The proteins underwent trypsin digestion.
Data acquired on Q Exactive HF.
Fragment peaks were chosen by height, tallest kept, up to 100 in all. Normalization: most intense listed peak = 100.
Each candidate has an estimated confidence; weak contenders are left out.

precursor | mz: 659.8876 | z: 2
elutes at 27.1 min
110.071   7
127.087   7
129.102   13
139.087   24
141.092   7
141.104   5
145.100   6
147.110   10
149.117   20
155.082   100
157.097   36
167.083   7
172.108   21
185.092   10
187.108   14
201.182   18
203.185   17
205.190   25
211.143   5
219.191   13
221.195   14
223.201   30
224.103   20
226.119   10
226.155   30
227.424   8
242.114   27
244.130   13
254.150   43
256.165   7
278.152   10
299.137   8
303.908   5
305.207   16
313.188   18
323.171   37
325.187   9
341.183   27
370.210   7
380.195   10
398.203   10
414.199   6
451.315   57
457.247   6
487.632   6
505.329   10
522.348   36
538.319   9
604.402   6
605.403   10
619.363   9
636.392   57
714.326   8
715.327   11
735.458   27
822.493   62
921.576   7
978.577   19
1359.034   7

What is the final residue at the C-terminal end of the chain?
Lysine (K)

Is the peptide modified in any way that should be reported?
Yes, modified as follows: an iTRAQ 8-plex tag on K11.

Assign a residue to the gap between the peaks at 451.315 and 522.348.
The gap is 71.033, which matches alanine (A), residue mass 71.037.

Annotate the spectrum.
127.087 is internal-PG-CO | 129.102 is a2 | 139.087 is b2-H2O | 155.082 is internal-PG | 157.097 is b2 | 185.092 is internal-SP | 187.108 is internal-VS | 224.103 is internal-GSP-H2O | 226.119 is b3-H2O | 242.114 is internal-GSP | 244.130 is b3 | 254.150 is internal-PGV | 313.188 is a4 | 323.171 is b4-H2O | 341.183 is b4 | 380.195 is b5-H2O | 398.203 is b5 | 451.315 is y1 | 505.329 is y2-NH3 | 522.348 is y2 | 538.319 is y8^2 | 619.363 is y3-NH3 | 636.392 is y3 | 735.458 is y4 | 822.493 is y5 | 921.576 is y6 | 978.577 is y7

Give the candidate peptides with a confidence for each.
VGSPGVSVNAK[iTRAQ8plex]
Estimated confidence: secure
Lower-ranked matches: -